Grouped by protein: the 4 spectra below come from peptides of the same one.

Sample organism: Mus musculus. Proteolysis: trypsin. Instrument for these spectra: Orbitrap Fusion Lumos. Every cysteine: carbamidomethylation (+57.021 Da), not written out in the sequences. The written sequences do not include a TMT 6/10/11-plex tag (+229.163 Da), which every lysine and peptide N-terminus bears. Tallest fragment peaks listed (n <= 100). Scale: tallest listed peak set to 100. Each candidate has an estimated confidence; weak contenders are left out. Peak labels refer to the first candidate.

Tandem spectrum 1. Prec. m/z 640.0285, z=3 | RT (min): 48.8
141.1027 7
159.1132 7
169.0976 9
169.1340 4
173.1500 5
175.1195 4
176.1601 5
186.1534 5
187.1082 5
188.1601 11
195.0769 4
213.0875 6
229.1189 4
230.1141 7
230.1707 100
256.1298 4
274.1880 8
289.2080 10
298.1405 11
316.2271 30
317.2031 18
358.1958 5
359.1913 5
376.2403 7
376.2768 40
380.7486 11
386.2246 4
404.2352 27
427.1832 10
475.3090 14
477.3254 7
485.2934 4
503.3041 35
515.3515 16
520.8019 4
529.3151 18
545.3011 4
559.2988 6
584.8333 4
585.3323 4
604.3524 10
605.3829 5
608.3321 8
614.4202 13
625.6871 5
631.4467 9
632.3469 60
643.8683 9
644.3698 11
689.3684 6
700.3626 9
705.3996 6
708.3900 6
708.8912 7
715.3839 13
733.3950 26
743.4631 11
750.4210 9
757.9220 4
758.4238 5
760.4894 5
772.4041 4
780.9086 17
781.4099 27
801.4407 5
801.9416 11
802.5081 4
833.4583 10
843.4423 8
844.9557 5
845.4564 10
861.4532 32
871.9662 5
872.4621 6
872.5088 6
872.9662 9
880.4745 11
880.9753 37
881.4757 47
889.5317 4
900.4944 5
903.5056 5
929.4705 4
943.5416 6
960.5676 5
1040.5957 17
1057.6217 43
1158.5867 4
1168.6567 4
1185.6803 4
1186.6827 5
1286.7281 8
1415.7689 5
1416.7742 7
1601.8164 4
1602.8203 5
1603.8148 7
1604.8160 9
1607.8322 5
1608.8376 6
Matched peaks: intact tag 230.1707 | b(4) 632.3469 | y(7) 1057.6217 | y(1) 376.2768 | b(3) 503.3041 | b(6) 861.4532 | y(3) 2+ 316.2271 | b(2) 404.2352 | b(5) 733.3950 | b(1) 317.2031 | y(7) 2+ 529.3151 | y(7)-NH3 1040.5957 | y(2)-NH3 515.3515 | a(3) 475.3090 | b(5)-H2O 715.3839 | y(3)-NH3 614.4202 | y(9) 2+ isotope 644.3698 | PAE internal 298.1405 | y(4)-NH3 743.4631 | y(4) 2+ 380.7486 | a(6) 833.4583 | PAEE internal 427.1832 | a(1) 289.2080 | a(4) 604.3524 | y(3) 631.4467 | PA internal 169.0976 | y(9) 2+ 643.8683 | b(6)-H2O 843.4423 | y(9) 1286.7281 | y(10) 2+ isotope 708.8912 | a(2) 376.2403 | y(10) isotope 1416.7742 | PA-CO internal 141.1027 | TQ internal 230.1141 | SV-CO internal 159.1132 | a(5) 705.3996 | y(5)-NH3 872.5088 | y(10) 2+ 708.3900 | y(6)-NH3 943.5416 | y(10) 1415.7689 | y(11) 2+ isotope 758.4238 | y(12) 2+ 801.4407 | SV internal 187.1082 | y(4) 760.4894 | y(6) 960.5676 | y(8) isotope 1186.6827 | y(8) 1185.6803 | y(11) 2+ 757.9220 | y(8)-NH3 1168.6567 | b(9) 1158.5867 | b(2)-H2O 386.2246 | VE internal 229.1189 | b(3)-H2O 485.2934 | y(5) 889.5317 | y(8)-NH3 2+ isotope 585.3323 | y(7)-NH3 2+ 520.8019 | y(8)-NH3 2+ 584.8333
Peptide matches: {"SSVETQPAEEVRK": "confident"}

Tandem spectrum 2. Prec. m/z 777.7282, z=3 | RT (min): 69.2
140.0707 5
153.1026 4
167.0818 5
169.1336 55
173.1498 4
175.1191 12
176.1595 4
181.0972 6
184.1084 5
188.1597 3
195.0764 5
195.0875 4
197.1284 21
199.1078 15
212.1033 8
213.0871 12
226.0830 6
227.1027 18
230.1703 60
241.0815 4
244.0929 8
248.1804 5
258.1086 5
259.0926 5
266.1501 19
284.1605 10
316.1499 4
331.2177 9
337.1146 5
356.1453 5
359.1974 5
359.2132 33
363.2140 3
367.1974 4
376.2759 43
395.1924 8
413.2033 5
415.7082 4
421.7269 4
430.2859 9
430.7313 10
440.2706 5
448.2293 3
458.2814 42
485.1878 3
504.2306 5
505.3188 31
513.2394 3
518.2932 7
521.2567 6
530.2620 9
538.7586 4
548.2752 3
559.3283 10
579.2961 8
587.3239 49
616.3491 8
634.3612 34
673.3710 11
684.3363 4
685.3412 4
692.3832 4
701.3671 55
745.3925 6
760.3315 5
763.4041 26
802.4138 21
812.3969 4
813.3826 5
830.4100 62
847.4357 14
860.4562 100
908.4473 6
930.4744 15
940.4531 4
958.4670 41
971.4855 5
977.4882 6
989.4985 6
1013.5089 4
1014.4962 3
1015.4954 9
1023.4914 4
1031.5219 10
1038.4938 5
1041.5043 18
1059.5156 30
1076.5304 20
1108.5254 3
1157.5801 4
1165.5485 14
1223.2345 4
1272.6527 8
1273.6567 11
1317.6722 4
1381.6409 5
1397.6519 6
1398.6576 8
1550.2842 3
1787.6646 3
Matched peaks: y(5) 860.4562 | b(5) 830.4100 | intact tag 230.1703 | PV-CO internal 169.1336 | b(4) 701.3671 | b(3) 587.3239 | y(1) 376.2759 | b(2) 458.2814 | b(6) 958.4670 | y(3) 634.3612 | b(1) 359.2132 | y(2) 505.3188 | b(7) 1059.5156 | y(4) 763.4041 | PV internal 197.1284 | a(5) 802.4138 | y(7) 1076.5304 | PVS-H2O internal 266.1501 | EP internal 227.1027 | b(7)-H2O 1041.5043 | TP internal 199.1078 | a(6) 930.4744 | a(4) 673.3710 | y(9) isotope 1273.6567 | a(3) 559.3283 | y(5) 2+ 430.7313 | a(7) 1031.5219 | PVS internal 284.1605 | a(2) 430.2859 | a(1) 331.2177 | y(3)-H2O 616.3491 | y(9) 1272.6527 | y(8)-H2O 2+ 579.2961 | EN internal 244.0929 | y(4)-H2O 745.3925 | TP-H2O internal 181.0972 | y(6) 989.4985 | EN-H2O internal 226.0830 | EPE internal 356.1453 | EE internal 259.0926 | b(2)-H2O 440.2706 | EQ internal 258.1086 | b(5)-NH3 813.3826 | y(6)-H2O 971.4855 | PVSE internal 413.2033 | y(5)-H2O 2+ 421.7269 | b(5)-H2O 812.3969 | b(4)-NH3 684.3363 | EE-H2O internal 241.0815 | VSE internal 316.1499 | b(6)-H2O 940.4531 | y(8)-H2O 1157.5801 | EPEE internal 485.1878
Peptide matches: {"EVENEQTPVSEPEEEK": "confident"}
Probably mixed in: YGEIGSSDEITR (2+, m/z 778.40): y(1) 175.1191 | y(4) 518.2932 | b(4) 692.3832 | y(9) 977.4882 | b(8) 1038.4938

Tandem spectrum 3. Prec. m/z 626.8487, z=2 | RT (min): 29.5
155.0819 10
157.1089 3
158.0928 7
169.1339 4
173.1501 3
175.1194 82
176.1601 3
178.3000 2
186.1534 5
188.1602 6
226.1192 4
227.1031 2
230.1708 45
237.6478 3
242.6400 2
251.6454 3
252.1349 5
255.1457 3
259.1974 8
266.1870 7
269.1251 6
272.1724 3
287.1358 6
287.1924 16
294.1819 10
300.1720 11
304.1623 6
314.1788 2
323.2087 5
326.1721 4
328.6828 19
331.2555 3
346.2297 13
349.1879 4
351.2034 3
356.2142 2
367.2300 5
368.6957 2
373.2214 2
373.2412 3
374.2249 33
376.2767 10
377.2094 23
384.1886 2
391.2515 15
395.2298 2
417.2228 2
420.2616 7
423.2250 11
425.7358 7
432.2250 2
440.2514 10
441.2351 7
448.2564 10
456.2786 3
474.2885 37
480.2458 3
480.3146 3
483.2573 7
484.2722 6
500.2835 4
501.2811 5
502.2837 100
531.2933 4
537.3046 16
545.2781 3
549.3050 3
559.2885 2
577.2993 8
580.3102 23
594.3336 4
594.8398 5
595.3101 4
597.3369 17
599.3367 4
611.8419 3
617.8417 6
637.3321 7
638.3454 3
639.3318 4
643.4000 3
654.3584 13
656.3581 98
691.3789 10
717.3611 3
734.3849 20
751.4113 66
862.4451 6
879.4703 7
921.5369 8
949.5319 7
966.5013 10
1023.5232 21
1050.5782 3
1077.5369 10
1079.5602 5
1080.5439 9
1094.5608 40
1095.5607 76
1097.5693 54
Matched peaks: b(3) 502.2837 | b(5) 656.3581 | y(1) 175.1194 | y(7) 751.4113 | intact tag 230.1708 | a(3) 474.2885 | b(2) 374.2249 | y(5)-NH3 580.3102 | y(7)-NH3 734.3849 | y(5) 597.3369 | b(1) 287.1924 | y(6) 654.3584 | a(2) 346.2297 | PPVE internal 423.2250 | y(9) 966.5013 | PGPPV internal 448.2564 | PPV internal 294.1819 | PG internal 155.0819 | a(8) 921.5369 | PGPPVE internal 577.2993 | a(1) 259.1974 | y(4)-NH3 483.2573 | b(8) 949.5319 | y(1)-NH3 158.0928 | y(8) 879.4703 | y(6)-NH3 637.3321 | b(3)-H2O 484.2722 | parent-H2O 2+ 617.8417 | y(2)-NH3 287.1358 | y(8)-NH3 862.4451 | y(2) 304.1623 | PGP internal 252.1349 | QP internal 226.1192 | b(4) 599.3367 | y(4) 500.2835 | PGPP internal 349.1879 | b(5)-NH3 639.3318 | PVE internal 326.1721 | b(5)-H2O 638.3454 | y(1)-H2O 157.1089 | GPPV internal 351.2034 | b(2)-H2O 356.2142
Peptide matches: {"GSQPGPPVER": "confident"}

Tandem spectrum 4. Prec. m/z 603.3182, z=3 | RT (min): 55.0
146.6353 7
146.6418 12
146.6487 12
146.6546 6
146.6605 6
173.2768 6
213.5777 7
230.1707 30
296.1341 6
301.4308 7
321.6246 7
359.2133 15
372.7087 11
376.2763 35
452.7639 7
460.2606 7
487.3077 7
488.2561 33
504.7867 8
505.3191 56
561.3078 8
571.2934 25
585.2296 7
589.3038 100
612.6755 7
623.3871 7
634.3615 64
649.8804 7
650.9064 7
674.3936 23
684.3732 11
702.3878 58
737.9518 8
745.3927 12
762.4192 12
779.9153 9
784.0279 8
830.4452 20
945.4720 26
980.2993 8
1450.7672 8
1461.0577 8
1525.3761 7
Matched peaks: b(3) 589.3038 | y(3) 634.3615 | b(4) 702.3878 | y(2) 505.3191 | y(1) 376.2763 | b(2) 488.2561 | intact tag 230.1707 | b(6) 945.4720 | b(3)-H2O 571.2934 | a(4) 674.3936 | b(5) 830.4452 | b(1) 359.2133 | y(4) 762.4192 | y(4)-NH3 745.3927 | b(4)-H2O 684.3732 | y(4)-H2O 2+ 372.7087 | a(3) 561.3078 | y(2)-H2O 487.3077 | a(2) 460.2606
Peptide matches: {"EETIQDTQEEK": "confident"}

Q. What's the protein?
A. Band 4.1-like protein 2 (Epb41l2, O70318).

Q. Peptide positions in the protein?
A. EVENEQTPVSEPEEEK (29-44), GSQPGPPVER (45-54), SSVETQPAEEVRK (152-164), EETIQDTQEEK (167-177).

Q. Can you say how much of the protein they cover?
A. 5% coverage, from 50 of 988 residues.